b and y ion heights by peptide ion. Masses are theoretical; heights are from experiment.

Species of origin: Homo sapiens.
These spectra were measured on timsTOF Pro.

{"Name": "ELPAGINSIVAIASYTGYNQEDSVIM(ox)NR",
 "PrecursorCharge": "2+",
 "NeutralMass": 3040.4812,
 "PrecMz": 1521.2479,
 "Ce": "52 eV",
 "mz": [289.162,436.197,549.281,581.329,695.372,735.382,782.404,850.409,895.488,979.451,994.557,1065.594,1178.678,1221.553,1249.715,1336.747,1441.638],
 "rel": [57,93,57,61,77,52,87,12,41,84,29,48,100,23,47,38,51],
 "label": ["y2+","y3+","y4+","b6+","b7+","y6+","b8+","y7+","b9+","y8+","b10+","b11+","b12+","y10+","b13+","b14+","y12+"]}

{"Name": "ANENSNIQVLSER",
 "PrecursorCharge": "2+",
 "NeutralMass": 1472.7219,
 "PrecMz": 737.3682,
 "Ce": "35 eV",
 "mz": [304.162,315.130,391.194,429.173,504.278,516.205,603.346,630.248,731.405,743.332,844.489,871.390,958.532,970.459,1045.564,1083.543,1159.607,1170.575,1288.649,1299.618],
 "rel": [31,26,44,15,100,8,73,14,76,24,34,12,19,16,45,15,22,15,17,7],
 "label": ["y2+","b3+","y3+","b4+","y4+","b5+","y5+","b6+","y6+","b7+","y7+","b8+","y8+","b9+","y9+","b10+","y10+","b11+","y11+","b12+"]}

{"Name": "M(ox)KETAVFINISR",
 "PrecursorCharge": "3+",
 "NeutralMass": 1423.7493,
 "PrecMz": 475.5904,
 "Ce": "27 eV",
 "mz": [375.235,405.180,489.278,506.228,577.265,602.362,676.333,749.430,823.402],
 "rel": [57,62,49,25,24,46,100,52,21],
 "label": ["y3+","b3+","y4+","b4+","b5+","y5+","b6+","y6+","b7+"]}

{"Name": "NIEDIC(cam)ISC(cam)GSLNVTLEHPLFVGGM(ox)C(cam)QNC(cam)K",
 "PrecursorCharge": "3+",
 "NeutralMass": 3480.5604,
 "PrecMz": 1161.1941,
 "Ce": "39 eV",
 "mz": [307.143,357.177,472.204,585.288,709.276,713.817,745.319,782.347,858.403,903.410,945.435,953.934,1003.468,1028.477,1060.490,1105.465,1117.032,1133.546,1160.548,1162.487,1189.058,1216.491,1312.590,1369.132,1449.147,1505.689,1563.203],
 "rel": [33,87,92,100,35,71,70,84,77,60,31,51,52,41,87,35,39,57,94,98,29,30,61,67,36,12,63],
 "label": ["y2+","b3+","b4+","b5+","y5+","y12++","b6+","y13++","b7+","y15++","b8+","y16++","y17++","b18++","y18++","b9+","y19++","b20++","y20++","b10+","y21++","y10+","y23++","y24++","y25++","y26++","y27++"]}

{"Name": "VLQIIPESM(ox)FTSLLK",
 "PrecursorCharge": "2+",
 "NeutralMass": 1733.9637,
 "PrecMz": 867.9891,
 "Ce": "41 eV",
 "mz": [341.218,373.281,454.302,460.313,561.361,567.386,708.429,855.464,942.496,1168.592,1281.676],
 "rel": [41,10,100,20,16,63,19,9,5,62,5],
 "label": ["b3+","y3+","b4+","y4+","y5+","b5+","y6+","y7+","y8+","y10+","y11+"]}

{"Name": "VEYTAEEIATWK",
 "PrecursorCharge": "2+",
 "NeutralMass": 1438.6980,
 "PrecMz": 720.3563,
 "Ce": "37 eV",
 "mz": [229.118,333.192,392.182,434.240,493.229,505.277,618.361,693.309,747.404,822.352,876.446,935.436,947.483,1048.531,1211.594,1340.637],
 "rel": [38,70,57,100,32,62,34,35,56,9,42,8,80,58,31,20],
 "label": ["b2+","y2+","b3+","y3+","b4+","y4+","y5+","b6+","y6+","b7+","y7+","b8+","y8+","y9+","y10+","y11+"]}

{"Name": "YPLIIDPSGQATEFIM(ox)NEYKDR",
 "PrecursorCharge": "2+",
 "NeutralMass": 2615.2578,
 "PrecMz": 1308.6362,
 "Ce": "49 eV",
 "mz": [418.241,487.292,600.376,715.403,956.509,1084.509],
 "rel": [100,64,16,39,83,55],
 "label": ["y3+","b4+","b5+","b6+","b9+","y8+"]}